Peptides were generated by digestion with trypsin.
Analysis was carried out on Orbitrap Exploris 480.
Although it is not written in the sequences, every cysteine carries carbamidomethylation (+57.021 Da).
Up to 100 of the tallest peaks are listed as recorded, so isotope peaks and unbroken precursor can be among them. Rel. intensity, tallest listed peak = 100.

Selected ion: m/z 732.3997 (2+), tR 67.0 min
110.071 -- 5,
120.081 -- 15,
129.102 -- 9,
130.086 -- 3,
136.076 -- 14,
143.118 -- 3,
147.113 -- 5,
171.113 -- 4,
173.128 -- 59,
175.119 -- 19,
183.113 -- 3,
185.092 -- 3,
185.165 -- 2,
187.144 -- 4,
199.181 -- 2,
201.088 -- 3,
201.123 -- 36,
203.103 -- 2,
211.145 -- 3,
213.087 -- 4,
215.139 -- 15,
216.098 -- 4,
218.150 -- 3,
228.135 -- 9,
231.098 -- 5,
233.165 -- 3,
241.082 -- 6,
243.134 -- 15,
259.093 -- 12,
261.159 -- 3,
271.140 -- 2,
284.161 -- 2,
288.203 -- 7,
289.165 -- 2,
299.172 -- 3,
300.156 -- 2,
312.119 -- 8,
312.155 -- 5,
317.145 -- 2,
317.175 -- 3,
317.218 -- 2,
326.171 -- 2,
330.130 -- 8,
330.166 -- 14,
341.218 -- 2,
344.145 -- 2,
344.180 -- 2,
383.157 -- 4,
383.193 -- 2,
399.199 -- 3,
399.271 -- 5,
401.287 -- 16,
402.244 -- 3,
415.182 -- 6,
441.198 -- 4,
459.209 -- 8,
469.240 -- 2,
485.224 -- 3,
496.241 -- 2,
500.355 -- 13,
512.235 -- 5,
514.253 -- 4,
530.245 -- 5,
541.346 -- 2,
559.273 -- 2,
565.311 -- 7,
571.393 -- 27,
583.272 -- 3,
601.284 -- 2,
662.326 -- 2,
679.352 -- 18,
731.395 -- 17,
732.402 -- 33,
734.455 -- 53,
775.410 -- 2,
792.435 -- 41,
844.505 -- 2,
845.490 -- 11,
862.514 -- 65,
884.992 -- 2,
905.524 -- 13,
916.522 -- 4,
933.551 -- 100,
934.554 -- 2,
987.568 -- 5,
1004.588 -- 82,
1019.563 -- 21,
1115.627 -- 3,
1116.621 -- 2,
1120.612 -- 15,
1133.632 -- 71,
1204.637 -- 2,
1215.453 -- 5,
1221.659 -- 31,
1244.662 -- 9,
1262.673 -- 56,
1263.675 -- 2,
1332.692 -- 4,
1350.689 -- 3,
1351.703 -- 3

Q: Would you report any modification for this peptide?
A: No, nothing to report.

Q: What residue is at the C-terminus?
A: That is arginine (R).

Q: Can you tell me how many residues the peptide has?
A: The peptide is 12 residues long.

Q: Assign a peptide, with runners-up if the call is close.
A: IETTNILNYLNR (0.99)

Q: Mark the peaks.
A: 136.076 immonium Y, 175.119 y1, 215.139 a2, 243.134 b2, 289.165 y2, 317.145 internal TTN, 326.171 b3-H2O, 341.218 internal NIL, 344.180 b3, 402.244 y3, 559.273 b5, 565.311 y4, 662.326 y5-NH3, 679.352 y5, 775.410 y6-NH3, 792.435 y6, 905.524 y7, 1019.563 y8, 1120.612 y9, 1204.637 y10-NH3, 1221.659 y10, 1332.692 y11-H2O